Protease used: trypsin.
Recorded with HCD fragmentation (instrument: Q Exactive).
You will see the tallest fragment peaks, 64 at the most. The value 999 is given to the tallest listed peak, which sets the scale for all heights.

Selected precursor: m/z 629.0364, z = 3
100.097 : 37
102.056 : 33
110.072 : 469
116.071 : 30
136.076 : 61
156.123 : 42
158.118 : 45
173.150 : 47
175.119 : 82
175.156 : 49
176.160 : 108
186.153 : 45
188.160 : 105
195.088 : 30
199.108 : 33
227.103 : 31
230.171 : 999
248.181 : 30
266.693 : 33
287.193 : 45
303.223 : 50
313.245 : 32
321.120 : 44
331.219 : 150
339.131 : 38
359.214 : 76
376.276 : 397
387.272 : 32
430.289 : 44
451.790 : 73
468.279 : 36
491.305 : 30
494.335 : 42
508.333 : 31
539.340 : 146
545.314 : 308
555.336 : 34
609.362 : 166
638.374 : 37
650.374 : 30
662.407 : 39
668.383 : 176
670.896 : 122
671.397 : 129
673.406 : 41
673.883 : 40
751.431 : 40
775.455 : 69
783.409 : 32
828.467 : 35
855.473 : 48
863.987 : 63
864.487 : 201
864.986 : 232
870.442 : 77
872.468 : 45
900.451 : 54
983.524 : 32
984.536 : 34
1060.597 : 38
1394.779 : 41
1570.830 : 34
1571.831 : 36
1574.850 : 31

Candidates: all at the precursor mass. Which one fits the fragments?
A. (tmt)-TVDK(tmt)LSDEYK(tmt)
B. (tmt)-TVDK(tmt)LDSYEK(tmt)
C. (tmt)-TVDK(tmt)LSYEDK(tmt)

A

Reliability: 0.99
Fragment assignments: 230.171 is tag ion, 376.276 is y1, 545.314 is b3, 668.383 is y3, 609.362 is b7²⁺, 331.219 is b1, 539.340 is y2, 671.397 is y7²⁺ isotope, 670.896 is y7²⁺, 870.442 is y5, 451.790 is b4²⁺, 136.076 is Imm-Y, 303.223 is a1, 430.289 is b2, 673.406 is int(DK(tmt)LS), 673.883 is b8²⁺, 102.056 is Imm-E, 983.524 is y6, 783.409 is y4, 508.333 is b5²⁺, 650.374 is y3-H2O